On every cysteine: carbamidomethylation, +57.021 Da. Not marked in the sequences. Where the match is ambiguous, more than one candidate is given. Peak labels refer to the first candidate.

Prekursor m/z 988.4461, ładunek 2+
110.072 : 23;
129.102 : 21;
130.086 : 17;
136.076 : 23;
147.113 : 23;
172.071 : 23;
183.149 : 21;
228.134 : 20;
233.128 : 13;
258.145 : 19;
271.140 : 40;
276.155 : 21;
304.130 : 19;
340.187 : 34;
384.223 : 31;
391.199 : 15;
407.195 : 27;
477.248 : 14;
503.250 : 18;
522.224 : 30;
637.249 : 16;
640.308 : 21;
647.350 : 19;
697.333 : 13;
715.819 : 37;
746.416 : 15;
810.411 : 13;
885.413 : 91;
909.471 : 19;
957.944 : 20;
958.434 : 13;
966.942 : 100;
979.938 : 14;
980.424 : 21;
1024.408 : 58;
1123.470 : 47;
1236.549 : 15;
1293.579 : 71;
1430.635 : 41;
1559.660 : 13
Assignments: 885.41: y15²⁺; 1293.58: y11; 1024.41: y8; 1123.47: y9; 1430.64: y12; 715.82: y12²⁺; 340.19: internal PIE; 522.22: y4; 407.20: y3; 147.11: y1; 136.08: imm Y; 110.07: imm H; 129.10: y1-H2O; 276.16: y2; 647.35: internal PIEHGI; 304.13: b2; 258.15: y2-H2O; 130.09: y1-NH3; 637.25: y5; 1236.55: y10; 979.94: precursor-NH3²⁺; 477.25: internal PIEH; 1559.66: y13
Assignment: [Carbamyl]-YPIEHGIVSNWDDMEK, probability 0.85; or something unlisted, probability 0.15
Modifications: carbamylation on the N-terminus; Molecular formula: C87H126N22O29S; Calculated mass: 1974.8782 Da; Error: -0.3 ppm; Explained intensity: 63%; Backbone bonds with an ion: 13 of 15; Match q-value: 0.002

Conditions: The digesting enzyme was trypsin. Mass spectrometer: Q Exactive.